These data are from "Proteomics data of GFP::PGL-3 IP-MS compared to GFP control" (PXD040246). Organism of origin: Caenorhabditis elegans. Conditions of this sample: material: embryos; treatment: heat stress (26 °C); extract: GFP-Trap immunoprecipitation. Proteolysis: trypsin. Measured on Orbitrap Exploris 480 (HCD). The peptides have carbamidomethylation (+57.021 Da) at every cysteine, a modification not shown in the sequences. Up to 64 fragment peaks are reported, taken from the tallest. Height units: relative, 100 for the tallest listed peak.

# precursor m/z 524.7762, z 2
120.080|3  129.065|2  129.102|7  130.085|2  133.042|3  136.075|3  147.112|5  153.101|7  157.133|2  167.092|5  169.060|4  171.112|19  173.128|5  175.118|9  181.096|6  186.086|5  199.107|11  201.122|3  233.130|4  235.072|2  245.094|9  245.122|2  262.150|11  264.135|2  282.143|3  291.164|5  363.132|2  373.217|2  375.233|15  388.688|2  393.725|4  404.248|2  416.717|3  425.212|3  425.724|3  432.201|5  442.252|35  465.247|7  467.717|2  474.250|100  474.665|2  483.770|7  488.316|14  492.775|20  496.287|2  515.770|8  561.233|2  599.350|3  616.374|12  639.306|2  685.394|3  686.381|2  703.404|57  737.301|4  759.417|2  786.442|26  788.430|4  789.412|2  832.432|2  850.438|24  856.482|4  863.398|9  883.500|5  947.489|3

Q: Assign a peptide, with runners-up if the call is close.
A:
* TPM(+15.99)SQILSR, almost certain

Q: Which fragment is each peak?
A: 171.11 [a(2)+], 173.13 [internal LS-CO], 175.12 [y(1)+], 181.10 [b(2)-H2O+], 199.11 [b(2)+], 201.12 [internal LS], 235.07 [internal M(+15.99)S], 245.09 [internal PM(+15.99)], 245.12 [y(2)-NH3+], 262.15 [y(2)+], 282.14 [b(3)-CH4SO+], 363.13 [internal M(+15.99)SQ], 375.23 [y(3)+], 393.73 [y(7)-CH4SO++], 416.72 [y(7)-H2O++], 425.72 [y(7)++], 442.25 [y(8)-CH4SO++], 465.25 [y(8)-H2O++], 474.25 [y(8)++], 488.32 [y(4)+], 492.78 [p-CH4SO++], 515.77 [p-H2O++], 561.23 [b(5)+], 599.35 [y(5)-NH3+], 616.37 [y(5)+], 685.39 [y(6)-H2O+], 686.38 [y(6)-NH3+], 703.40 [y(6)+], 786.44 [y(7)-CH4SO+], 832.43 [y(7)-H2O+], 850.44 [y(7)+], 883.50 [y(8)-CH4SO+], 947.49 [y(8)+]

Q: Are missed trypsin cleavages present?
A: There are none.

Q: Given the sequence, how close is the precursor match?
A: We calculate m/z 524.7764, so the error is -0.4 ppm.

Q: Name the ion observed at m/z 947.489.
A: That peak, m/z 947.489, is y(8)+: the last 8 residues (PMSQILSR), charge 1+.

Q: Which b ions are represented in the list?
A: b2 and b5.